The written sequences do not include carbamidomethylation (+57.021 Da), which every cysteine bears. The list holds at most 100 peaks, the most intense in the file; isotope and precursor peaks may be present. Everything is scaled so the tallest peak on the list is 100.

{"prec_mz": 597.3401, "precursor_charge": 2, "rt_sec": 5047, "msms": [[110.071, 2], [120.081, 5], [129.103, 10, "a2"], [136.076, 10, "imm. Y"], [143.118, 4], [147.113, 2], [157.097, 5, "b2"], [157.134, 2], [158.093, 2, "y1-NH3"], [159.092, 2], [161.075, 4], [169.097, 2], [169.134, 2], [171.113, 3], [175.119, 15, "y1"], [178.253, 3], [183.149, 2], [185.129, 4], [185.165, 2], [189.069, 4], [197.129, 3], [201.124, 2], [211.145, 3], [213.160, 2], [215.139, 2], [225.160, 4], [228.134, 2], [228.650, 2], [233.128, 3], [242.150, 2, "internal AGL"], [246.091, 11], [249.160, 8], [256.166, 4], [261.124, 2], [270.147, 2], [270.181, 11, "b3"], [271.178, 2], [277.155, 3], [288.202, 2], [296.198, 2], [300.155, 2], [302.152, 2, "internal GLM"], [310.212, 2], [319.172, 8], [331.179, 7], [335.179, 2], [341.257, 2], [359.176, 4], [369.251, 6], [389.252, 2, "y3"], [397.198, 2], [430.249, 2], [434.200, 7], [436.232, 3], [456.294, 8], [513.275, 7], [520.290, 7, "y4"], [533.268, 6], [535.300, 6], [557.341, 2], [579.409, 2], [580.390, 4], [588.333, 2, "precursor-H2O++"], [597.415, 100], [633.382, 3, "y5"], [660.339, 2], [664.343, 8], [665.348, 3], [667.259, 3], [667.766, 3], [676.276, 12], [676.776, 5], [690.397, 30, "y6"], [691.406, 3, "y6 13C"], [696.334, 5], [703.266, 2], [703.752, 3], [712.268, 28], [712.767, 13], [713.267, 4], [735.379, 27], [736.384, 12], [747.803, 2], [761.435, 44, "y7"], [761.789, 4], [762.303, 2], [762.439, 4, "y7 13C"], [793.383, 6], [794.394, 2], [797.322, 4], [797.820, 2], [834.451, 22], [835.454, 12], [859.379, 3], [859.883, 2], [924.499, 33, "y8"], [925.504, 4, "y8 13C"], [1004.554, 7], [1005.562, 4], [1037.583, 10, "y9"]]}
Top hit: GVLYAGLMLTR (high)
Formula: C54H92N14O14S
Share of listed intensity explained: 29%
Neutral mass: 1192.666 Da
Order taken from the database: G1-V2, L9-T10
Likely interfering peptide: GMGLVAEVFNR [z=2] - b2 189.069, b3 246.091, b4 359.176, y3 436.232, y4 535.300, y5 664.343, y6 735.379, y7 834.451, y9 1004.554

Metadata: Sampled organism(s): Moorella thermoacetica ATCC 39073. The sample: strain: ATCC 39073. Cleaved with trypsin. The fragmentation method was HCD, and the measurements were made on Orbitrap Fusion Lumos.